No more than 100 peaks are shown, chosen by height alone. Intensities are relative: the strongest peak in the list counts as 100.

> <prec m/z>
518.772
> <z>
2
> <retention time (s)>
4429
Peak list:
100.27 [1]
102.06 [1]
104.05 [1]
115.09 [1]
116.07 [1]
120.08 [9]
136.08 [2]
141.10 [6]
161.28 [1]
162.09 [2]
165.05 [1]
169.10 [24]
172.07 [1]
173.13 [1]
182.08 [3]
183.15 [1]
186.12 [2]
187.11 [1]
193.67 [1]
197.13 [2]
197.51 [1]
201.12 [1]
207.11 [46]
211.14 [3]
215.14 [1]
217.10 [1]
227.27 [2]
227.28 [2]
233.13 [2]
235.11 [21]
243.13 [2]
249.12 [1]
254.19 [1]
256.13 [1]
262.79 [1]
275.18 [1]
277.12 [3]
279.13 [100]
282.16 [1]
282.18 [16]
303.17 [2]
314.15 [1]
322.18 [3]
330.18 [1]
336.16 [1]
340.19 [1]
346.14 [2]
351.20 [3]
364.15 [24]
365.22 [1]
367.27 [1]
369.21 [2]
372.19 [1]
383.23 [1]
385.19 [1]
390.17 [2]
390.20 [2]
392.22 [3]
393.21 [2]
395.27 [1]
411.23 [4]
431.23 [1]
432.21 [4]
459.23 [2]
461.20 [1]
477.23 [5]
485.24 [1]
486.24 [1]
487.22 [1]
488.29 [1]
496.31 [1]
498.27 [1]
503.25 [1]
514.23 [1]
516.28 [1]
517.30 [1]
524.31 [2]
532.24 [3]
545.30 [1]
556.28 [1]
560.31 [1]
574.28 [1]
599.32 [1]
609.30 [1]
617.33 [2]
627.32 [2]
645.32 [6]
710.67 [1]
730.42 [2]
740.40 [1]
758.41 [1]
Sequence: SFELPALPY
P(correct): 99%
Could also be: none
PTMs: none | Molecular formula: C51H73N9O14 | Theoretical neutral mass: 1035.5277 Da | Share of listed intensity explained: 81% | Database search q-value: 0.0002 | Observed mass: 1035.529 Da | Cleavage: one end was not made by the enzyme | Order not fixed by the main ion series: S1-F2
Peaks accounted for:
- 102.06: E immonium
- 120.08: F immonium
- 136.08: Y immonium
- 141.10: PA-CO internal
- 169.10: PA internal
- 182.08: y1
- 183.15: LP-CO internal
- 207.11: a2
- 211.14: LP internal
- 215.14: EL-CO internal
- 217.10: b2-H2O
- 235.11: b2
- 243.13: EL internal
- 249.12: FE-CO internal
- 277.12: FE internal
- 279.13: y2
- 282.18: LPA internal
- 322.18: ELP-H2O internal
- 336.16: a3
- 340.19: ELP internal
- 346.14: b3-H2O
- 364.15: b3
- 372.19: FEL-H2O internal
- 390.20: FEL internal
- 392.22: y3
- 395.27: LPAL internal
- 411.23: ELPA internal
- 459.23: b4-H2O
- 477.23: b4
- 556.28: b5-H2O
- 560.31: y5
- 574.28: b5
- 617.33: a6
- 627.32: b6-H2O
- 645.32: b6
- 730.42: a7
- 740.40: b7-H2O
- 758.41: b7

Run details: Protease used: trypsin. Fragmentation | HCD.